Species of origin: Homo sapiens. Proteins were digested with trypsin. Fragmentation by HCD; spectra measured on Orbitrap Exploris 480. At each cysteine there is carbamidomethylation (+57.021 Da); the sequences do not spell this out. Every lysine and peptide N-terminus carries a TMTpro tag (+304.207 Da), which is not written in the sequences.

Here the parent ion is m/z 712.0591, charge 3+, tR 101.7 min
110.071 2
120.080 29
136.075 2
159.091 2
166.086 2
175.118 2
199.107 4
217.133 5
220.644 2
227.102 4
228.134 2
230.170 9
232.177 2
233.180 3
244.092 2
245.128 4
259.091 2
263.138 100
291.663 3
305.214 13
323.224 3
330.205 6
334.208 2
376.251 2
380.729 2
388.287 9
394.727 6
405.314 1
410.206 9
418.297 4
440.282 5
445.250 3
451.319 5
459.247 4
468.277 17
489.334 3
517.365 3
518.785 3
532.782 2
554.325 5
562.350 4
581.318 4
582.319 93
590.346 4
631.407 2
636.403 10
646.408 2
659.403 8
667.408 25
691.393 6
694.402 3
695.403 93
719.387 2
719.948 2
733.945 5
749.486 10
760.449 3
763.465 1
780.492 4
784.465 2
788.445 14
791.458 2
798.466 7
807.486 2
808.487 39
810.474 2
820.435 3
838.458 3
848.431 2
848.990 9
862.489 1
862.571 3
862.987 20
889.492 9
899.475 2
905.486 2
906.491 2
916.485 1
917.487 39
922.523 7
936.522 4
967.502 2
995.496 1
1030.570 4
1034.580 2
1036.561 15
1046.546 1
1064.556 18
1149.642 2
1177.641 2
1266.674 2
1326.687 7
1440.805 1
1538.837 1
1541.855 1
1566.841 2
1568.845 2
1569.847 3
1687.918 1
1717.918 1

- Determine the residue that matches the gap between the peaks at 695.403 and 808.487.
  Peak-to-peak difference 113.084; matches leucine or isoleucine (L/I), residue mass 113.084.

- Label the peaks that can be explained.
  166.086 → y1
263.138 → y2
410.206 → y3
1326.687 → y8
468.277 → b1
582.319 → b2
695.403 → b3
808.487 → b4
1034.580 → b6
733.945 → b7^2
798.466 → b8^2
862.987 → b9^2
936.522 → b10^2
245.128 → y2-18
791.458 → b4-17
440.282 → a1
554.325 → a2
667.408 → a3
780.492 → a4
199.107 → int PE-28
227.102 → int PE
228.134 → int NI
259.091 → int EE
562.350 → int EK
659.403 → int PEK
691.393 → int EKE
788.445 → int PEKE
820.435 → int EKEE
838.458 → int KEEF
917.487 → int PEKEE
1064.556 → int PEKEEF
120.080 → imm(F)
136.075 → imm(Y)
305.214 → cleaved tag

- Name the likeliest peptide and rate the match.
  YNILPEKEEFPF (very high)

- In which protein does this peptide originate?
  Alpha-2-macroglobulin (A2M, P01023), residues 1330 to 1341.

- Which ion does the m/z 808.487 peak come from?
  Ion b4 is the peak at m/z 808.487: the first 4 residues (YNIL), charge 1+.